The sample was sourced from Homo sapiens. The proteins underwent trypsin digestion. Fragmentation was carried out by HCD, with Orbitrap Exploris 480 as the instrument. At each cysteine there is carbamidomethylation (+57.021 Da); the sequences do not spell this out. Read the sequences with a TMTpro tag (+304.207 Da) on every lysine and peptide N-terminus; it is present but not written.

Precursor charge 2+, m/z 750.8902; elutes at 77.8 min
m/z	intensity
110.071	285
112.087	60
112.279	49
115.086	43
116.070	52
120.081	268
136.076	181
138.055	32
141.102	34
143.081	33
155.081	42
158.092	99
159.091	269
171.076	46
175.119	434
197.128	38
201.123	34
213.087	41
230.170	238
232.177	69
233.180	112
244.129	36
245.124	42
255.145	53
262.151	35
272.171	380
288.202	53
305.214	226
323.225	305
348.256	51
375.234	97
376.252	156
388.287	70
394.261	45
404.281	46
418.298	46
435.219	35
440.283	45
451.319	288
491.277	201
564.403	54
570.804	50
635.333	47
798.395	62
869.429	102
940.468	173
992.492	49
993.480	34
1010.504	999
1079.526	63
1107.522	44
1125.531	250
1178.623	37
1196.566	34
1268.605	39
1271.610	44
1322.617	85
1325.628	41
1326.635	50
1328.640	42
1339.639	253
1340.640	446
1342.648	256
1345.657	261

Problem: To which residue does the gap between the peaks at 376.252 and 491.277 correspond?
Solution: It works out to 115.025, which fits aspartate (D) (residue mass 115.027).

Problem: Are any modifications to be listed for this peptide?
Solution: No, none.

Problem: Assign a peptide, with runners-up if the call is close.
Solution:
  ADGSYAAWLSR (confidence 0.99)

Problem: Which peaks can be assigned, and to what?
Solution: y1 = 175.119, y2 = 262.151, y3 = 375.234, y9 = 1010.504, y10 = 1125.531, b1 = 376.252, b2 = 491.277, b4 = 635.333, b5 = 798.395, b6 = 869.429, b7 = 940.468, y1-17 = 158.092, y2-17 = 245.124, y9-18 = 992.492, y9-17 = 993.480, y10-18 = 1107.522, a1 = 348.256, internal AA-28 = 115.086, internal AA = 143.081, internal LS = 201.123, immonium R-17 = 112.087, immonium Y = 136.076, immonium W = 159.091, whole tag = 305.214

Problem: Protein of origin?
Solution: Complement C4-A (C4A, P0C0L4), residues 1062 to 1072; number of other genes with the same peptide: 1.

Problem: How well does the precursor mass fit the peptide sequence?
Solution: We calculate m/z 750.8919, so the error is -2.3 ppm.

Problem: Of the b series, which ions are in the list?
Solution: b1, b2, b4, b5, b6 and b7.

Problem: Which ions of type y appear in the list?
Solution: y1, y2, y3, y9 and y10.